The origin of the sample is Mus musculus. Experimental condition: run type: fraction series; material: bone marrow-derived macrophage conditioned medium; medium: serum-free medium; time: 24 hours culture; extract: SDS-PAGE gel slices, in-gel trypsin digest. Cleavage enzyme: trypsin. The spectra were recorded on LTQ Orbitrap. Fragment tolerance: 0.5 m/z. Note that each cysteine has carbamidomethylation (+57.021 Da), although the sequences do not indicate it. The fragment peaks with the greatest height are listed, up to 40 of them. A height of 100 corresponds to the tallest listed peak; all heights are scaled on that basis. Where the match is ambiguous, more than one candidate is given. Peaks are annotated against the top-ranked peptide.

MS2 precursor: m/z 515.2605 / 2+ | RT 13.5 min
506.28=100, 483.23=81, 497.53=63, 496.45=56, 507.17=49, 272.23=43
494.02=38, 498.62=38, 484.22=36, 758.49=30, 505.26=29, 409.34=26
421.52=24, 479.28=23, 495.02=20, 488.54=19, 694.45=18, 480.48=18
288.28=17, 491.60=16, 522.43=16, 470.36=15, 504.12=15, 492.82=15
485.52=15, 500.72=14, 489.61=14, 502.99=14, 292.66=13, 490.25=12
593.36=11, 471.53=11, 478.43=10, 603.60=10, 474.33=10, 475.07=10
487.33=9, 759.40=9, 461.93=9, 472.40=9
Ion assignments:
272.23  y2 +PR
409.34  y3 +H
522.43  y4 +L
593.36  y5 +A
694.45  y6 +T
421.52  y7^2+ +M[+15.9949]
758.49  b7
490.25  b5-H2O
506.28  parent-H2O^2+
759.40  b7 13C
Top candidate: STM[+15.9949]TALHPR
Match confidence: 99%
Alternatives: -
Calculated monoisotopic mass: 1028.5073 Da
Explained intensity: 29%
Bond coverage: 6 of 8
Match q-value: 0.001